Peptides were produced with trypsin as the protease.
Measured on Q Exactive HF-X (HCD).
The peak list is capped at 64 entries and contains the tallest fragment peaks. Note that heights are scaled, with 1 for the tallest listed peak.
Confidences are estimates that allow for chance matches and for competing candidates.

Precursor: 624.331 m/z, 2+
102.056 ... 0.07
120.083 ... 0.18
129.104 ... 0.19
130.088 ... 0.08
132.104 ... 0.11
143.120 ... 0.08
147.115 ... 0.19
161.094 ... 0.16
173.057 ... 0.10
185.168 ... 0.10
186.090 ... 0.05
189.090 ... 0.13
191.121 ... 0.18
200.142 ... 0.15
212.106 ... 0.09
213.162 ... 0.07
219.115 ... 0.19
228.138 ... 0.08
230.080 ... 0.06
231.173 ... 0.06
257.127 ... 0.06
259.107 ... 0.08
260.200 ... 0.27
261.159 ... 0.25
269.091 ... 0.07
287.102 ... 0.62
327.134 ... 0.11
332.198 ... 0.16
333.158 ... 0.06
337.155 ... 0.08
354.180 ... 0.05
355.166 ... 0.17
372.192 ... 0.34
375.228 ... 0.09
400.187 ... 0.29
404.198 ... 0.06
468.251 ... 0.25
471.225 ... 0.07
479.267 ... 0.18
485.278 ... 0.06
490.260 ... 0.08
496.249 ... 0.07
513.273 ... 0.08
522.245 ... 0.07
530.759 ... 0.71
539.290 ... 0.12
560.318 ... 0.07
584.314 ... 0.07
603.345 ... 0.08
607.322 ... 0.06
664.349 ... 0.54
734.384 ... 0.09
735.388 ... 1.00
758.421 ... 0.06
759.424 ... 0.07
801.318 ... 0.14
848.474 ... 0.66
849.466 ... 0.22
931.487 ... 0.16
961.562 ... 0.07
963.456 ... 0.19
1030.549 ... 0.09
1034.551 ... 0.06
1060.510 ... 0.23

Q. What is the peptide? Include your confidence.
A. GDNLLAGQFANK (prob. 99%)

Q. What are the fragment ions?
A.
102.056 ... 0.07 ?
120.083 ... 0.18 imm F
129.104 ... 0.19 y1-H2O
130.088 ... 0.08 y1-NH3
132.104 ... 0.11 ?
143.120 ... 0.08 ?
147.115 ... 0.19 y1
161.094 ... 0.16 ?
173.057 ... 0.10 b2
185.168 ... 0.10 ?
186.090 ... 0.05 internal GQ
189.090 ... 0.13 ?
191.121 ... 0.18 internal FA-CO
200.142 ... 0.15 internal NL-CO
212.106 ... 0.09 ?
213.162 ... 0.07 ?
219.115 ... 0.19 internal FA
228.138 ... 0.08 internal NL
230.080 ... 0.06 internal DN
231.173 ... 0.06 ?
257.127 ... 0.06 internal AGQ
259.107 ... 0.08 a3
260.200 ... 0.27 ?
261.159 ... 0.25 y2
269.091 ... 0.07 b3-H2O
287.102 ... 0.62 b3
327.134 ... 0.11 ?
332.198 ... 0.16 y3
333.158 ... 0.06 internal GQF
337.155 ... 0.08 ?
354.180 ... 0.05 ?
355.166 ... 0.17 ?
372.192 ... 0.34 a4
375.228 ... 0.09 ?
400.187 ... 0.29 b4
404.198 ... 0.06 internal AGQF
468.251 ... 0.25 ?
471.225 ... 0.07 ?
479.267 ... 0.18 y4
485.278 ... 0.06 a5
490.260 ... 0.08 ?
496.249 ... 0.07 b5-NH3
513.273 ... 0.08 b5
522.245 ... 0.07 ?
530.759 ... 0.71 ?
539.290 ... 0.12 ?
560.318 ... 0.07 ?
584.314 ... 0.07 b6
603.345 ... 0.08 ?
607.322 ... 0.06 y5
664.349 ... 0.54 y6
734.384 ... 0.09 ?
735.388 ... 1.00 y7
758.421 ... 0.06 ?
759.424 ... 0.07 ?
801.318 ... 0.14 ?
848.474 ... 0.66 y8
849.466 ... 0.22 ?
931.487 ... 0.16 ?
961.562 ... 0.07 y9
963.456 ... 0.19 ?
1030.549 ... 0.09 ?
1034.551 ... 0.06 ?
1060.510 ... 0.23 ?

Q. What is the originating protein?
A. Beta-ketoacyl-[acyl-carrier-protein] synthase III (fabH, A0A9Q3SWI9, Leuconostoc gasicomitatum), residues 186 to 197.

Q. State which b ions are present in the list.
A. b2, b3, b4, b5 and b6.

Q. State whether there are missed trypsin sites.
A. None were missed.